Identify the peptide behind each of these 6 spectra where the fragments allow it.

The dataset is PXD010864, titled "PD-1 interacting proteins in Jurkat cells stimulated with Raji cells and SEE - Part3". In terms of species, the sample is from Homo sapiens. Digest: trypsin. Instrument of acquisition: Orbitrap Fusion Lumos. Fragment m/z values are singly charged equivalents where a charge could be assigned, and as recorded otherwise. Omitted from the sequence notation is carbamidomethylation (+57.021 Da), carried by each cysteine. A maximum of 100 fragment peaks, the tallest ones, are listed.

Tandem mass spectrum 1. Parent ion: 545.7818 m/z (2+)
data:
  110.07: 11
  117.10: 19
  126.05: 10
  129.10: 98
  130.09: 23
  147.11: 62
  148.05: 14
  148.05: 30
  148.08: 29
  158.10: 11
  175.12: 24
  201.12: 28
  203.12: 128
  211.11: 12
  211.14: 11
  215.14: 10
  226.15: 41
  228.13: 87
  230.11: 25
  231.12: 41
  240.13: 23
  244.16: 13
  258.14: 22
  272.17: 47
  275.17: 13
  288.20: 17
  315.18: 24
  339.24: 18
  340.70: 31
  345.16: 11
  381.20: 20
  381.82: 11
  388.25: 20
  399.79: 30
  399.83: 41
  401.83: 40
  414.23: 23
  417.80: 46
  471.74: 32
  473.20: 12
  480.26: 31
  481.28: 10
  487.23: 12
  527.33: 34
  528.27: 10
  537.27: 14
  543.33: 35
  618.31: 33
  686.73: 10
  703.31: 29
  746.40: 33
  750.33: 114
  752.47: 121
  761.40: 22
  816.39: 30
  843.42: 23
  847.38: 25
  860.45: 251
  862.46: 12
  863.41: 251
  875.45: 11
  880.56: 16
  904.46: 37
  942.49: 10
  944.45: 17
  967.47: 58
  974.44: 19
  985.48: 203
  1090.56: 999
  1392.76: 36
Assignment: MVNKDDIQK
ID confidence: 0.99
Other possibilities: none
Precursor neutral mass: 1089.549 Da
Peak assignments: 147.11 -> y1 +K | 275.17 -> y2 +Q | 388.25 -> y3 +I | 618.31 -> y5 +DD | 746.40 -> y6 +K | 860.45 -> y7 +N | 480.26 -> y8++ +V | 231.12 -> b2 +MV | 345.16 -> b3 +N | 703.31 -> b6 +KDD | 816.39 -> b7 +I | 944.45 -> b8 +Q | 129.10 -> y1-H2O | 130.09 -> y1-NH3 | 258.14 -> y2-NH3 | 843.42 -> y7-NH3 | 942.49 -> y8-NH3 | 471.74 -> y8-NH3++ | 203.12 -> a2 | 537.27 -> precursor-NH3++ | 1090.56 -> precursor | 473.20 -> internal NKDD

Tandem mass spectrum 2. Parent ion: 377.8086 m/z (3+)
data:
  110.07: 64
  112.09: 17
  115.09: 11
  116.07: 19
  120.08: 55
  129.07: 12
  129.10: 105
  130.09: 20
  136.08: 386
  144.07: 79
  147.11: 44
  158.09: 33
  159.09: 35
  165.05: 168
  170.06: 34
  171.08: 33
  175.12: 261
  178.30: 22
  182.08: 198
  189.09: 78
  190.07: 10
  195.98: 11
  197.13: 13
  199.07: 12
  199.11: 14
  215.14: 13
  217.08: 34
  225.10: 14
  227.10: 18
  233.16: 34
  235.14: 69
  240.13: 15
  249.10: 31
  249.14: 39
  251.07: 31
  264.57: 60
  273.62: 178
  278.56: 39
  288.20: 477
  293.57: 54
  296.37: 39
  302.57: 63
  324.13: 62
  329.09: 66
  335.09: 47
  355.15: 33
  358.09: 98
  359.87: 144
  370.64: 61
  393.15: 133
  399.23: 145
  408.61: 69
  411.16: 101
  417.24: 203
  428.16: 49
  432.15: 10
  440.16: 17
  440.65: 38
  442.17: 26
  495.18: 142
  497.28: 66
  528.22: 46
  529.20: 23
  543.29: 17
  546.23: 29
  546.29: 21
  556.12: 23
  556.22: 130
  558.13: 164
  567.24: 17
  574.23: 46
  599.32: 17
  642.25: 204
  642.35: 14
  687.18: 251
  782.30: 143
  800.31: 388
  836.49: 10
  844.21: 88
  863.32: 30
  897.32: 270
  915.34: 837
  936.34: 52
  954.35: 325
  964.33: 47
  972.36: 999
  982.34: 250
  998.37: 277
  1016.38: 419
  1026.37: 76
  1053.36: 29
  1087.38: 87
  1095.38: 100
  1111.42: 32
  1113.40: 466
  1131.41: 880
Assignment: DTDSEEEIR and a calcium ion in place of two protons (+37.947 Da), position not fixed by the fragments
ID confidence: 0.90
Other possibilities: none
Precursor neutral mass: 1130.404 Da
Peak assignments: 175.12 -> y1 +R | 288.20 -> y2 +I | 417.24 -> y3 +E | 546.29 -> y4 +E | 800.31 -> y6 +SE[Cation:Ca] | 915.34 -> y7 +D | 1016.38 -> y8 +T | 217.08 -> b2 +DT | 844.21 -> b7 | 158.09 -> y1-NH3 | 399.23 -> y3-H2O | 782.30 -> y6-H2O | 897.32 -> y7-H2O | 998.37 -> y8-H2O | 199.07 -> b2-H2O | 189.09 -> a2 | 1131.41 -> precursor | 112.09 -> immonium R-NH3

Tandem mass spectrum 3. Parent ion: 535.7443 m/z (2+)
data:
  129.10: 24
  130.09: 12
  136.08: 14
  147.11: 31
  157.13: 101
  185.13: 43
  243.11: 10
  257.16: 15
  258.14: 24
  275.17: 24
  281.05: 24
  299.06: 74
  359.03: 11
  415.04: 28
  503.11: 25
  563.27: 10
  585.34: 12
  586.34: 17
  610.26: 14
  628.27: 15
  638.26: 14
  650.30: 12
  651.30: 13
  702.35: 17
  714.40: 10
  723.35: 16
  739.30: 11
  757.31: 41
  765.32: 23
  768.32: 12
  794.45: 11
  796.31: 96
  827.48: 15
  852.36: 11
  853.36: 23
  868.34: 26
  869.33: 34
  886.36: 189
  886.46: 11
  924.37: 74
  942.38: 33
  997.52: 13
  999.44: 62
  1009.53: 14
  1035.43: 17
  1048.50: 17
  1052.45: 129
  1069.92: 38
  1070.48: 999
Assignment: ALEEAMEQK + a sodium ion in place of a proton (+21.982 Da) (site open)
ID confidence: 0.90
Other possibilities: none
Precursor neutral mass: 1069.474 Da
Peak assignments: 147.11 -> y1 +K | 275.17 -> y2 +Q | 628.27 -> y5 +AME[Cation:Na] | 757.31 -> y6 +E | 886.36 -> y7 +E | 999.44 -> y8 +L | 185.13 -> b2 +AL | 796.31 -> b7 | 924.37 -> b8 +Q | 129.10 -> y1-H2O | 130.09 -> y1-NH3 | 257.16 -> y2-H2O | 258.14 -> y2-NH3 | 610.26 -> y5-H2O | 739.30 -> y6-H2O | 868.34 -> y7-H2O | 869.33 -> y7-NH3 | 157.13 -> a2 | 768.32 -> a7 | 1070.48 -> precursor

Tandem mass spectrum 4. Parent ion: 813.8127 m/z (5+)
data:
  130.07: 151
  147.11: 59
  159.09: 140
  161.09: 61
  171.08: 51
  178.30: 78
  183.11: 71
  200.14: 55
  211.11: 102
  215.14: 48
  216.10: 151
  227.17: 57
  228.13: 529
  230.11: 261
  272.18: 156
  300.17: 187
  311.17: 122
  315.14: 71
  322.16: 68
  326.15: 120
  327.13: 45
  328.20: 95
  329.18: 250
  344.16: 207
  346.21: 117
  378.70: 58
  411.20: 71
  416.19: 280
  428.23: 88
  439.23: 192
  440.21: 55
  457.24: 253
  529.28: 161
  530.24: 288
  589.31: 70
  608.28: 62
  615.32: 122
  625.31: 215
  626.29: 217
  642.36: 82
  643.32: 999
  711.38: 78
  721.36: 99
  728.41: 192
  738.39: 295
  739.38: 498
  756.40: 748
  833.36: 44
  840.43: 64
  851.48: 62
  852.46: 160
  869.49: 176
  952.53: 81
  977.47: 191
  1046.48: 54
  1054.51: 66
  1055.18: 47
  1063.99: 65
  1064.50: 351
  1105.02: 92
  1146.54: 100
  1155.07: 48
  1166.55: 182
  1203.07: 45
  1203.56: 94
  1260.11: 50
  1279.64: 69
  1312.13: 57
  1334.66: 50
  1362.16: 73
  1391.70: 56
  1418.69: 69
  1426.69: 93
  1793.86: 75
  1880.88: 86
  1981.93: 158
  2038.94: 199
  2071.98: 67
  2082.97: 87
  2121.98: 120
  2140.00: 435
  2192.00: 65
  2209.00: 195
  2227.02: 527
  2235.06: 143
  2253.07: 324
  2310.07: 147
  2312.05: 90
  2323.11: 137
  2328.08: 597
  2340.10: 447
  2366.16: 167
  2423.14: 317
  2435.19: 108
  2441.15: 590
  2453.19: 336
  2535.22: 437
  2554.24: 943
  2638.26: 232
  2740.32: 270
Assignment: VGLALTQETAVPNPWTGPAGAHMLTQTHSETLRHWTR
ID confidence: 0.30
Other possibilities: TLEMKASKPGWWLLNTEVGENQRAGMQTPFLIM[Oxidation]DR at M+1 (0.05); TLEMKASKPGWWLLNTEVGENQRAGM[Oxidation]QTPFLIMDR at M+1 (0.05)
Precursor neutral mass: 4064.027 Da
Peak assignments, taking the likeliest candidate: 589.31 -> y14+++ | 721.36 -> y18+++ | 738.39 -> y5-NH3 | 851.48 -> y6-NH3 | 952.53 -> y7-NH3 | 159.09 -> immonium W

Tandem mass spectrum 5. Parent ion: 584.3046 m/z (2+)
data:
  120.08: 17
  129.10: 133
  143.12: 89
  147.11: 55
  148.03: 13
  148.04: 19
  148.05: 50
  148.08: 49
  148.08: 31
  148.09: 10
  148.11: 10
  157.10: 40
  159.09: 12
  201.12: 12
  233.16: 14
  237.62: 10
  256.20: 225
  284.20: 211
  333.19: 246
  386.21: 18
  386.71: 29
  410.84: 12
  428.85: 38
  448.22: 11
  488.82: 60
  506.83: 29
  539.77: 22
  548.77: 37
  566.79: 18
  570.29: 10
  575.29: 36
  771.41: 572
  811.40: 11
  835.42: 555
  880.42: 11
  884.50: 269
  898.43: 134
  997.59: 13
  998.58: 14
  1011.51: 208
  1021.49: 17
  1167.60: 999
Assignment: GVISDILDWK and a sodium ion in place of a proton (+21.982 Da), position not fixed by the fragments
ID confidence: 0.90
Other possibilities: none
Precursor neutral mass: 1166.595 Da
Peak assignments: 147.11 -> y1 +K | 333.19 -> y2 +W | 448.22 -> y3 +D | 811.40 -> y6 +D[Cation:Na]IL | 898.43 -> y7 +S | 1011.51 -> y8 +I | 157.10 -> b2 +GV | 835.42 -> b8 | 1021.49 -> b9 +W | 880.42 -> y7-H2O | 129.10 -> a2 | 575.29 -> precursor-H2O++ | 1167.60 -> precursor | 159.09 -> immonium W

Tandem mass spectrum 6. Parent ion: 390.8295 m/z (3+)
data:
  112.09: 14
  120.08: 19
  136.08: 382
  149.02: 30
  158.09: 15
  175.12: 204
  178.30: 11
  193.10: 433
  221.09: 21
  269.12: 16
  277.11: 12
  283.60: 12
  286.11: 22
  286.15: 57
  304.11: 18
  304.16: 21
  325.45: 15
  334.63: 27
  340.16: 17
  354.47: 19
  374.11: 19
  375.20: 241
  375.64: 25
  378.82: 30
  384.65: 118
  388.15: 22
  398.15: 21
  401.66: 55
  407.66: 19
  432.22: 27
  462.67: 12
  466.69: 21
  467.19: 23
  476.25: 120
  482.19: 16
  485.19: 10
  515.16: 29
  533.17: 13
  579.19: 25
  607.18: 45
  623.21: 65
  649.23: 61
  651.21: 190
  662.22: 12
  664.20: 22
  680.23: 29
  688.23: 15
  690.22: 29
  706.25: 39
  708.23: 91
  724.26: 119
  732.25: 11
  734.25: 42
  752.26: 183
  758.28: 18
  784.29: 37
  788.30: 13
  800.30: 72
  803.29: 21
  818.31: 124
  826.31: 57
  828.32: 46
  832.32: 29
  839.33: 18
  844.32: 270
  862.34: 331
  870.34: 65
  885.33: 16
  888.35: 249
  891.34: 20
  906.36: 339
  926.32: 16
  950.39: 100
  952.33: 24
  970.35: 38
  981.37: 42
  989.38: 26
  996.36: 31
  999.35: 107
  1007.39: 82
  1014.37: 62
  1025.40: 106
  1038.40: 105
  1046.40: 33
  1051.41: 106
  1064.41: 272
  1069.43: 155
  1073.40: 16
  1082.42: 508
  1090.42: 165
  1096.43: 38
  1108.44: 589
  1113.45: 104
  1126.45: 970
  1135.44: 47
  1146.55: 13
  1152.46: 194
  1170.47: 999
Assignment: no reliable match
Precursor neutral mass: 1169.467 Da